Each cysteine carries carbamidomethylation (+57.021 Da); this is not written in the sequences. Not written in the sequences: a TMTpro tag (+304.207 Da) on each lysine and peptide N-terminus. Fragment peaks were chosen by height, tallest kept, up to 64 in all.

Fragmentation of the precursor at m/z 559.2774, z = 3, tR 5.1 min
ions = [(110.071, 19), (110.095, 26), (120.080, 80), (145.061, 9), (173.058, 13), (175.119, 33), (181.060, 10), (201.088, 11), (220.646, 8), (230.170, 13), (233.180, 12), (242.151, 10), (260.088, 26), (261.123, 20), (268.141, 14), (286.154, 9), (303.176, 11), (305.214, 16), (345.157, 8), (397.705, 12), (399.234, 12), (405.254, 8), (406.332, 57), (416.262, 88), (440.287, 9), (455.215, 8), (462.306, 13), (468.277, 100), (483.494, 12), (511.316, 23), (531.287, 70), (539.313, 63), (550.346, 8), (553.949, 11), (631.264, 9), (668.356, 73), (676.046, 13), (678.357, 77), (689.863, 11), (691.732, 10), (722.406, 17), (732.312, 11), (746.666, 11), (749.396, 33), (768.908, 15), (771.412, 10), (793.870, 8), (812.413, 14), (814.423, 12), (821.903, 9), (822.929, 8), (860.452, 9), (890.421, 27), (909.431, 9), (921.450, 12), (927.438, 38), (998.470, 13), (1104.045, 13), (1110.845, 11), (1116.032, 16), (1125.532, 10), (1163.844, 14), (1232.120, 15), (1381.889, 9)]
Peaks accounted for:
imm(F)	120.080
int. SG	145.061
y(1)	175.119
int. AE	201.088
int. IQ	242.151
int. SGD	260.088
y(2)-NH3	286.154
y(2)	303.176
cleaved tag	305.214
y(3)-NH3	399.234
y(3)	416.262
a(1)	440.287
b(1)	468.277
a(2)	511.316
y(4)	531.287
b(2)	539.313
b(3)	668.356
y(5)	678.357
y(6)	749.396
b(5)	812.413
b(6)-H2O	909.431
y(8)	921.450
b(6)	927.438
b(7)	998.470
Rank 1: YAESGDAFDIQR (secure, 99%)
Modified residues: only the fixed ones; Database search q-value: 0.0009; Source protein: Thromboxane-A synthase (TBXAS1, P24557); Residues: 169-180; Observed mass: 1674.810 Da

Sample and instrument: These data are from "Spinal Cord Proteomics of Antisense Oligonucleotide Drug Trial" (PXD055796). Sampled organism(s): Homo sapiens. Experimental condition: run type: fraction series; material: spinal cord tissue; extract: high-pH reversed-phase peptide fraction; fraction: 43. Enzyme used for proteolysis: trypsin. Setup: Orbitrap Astral, HCD.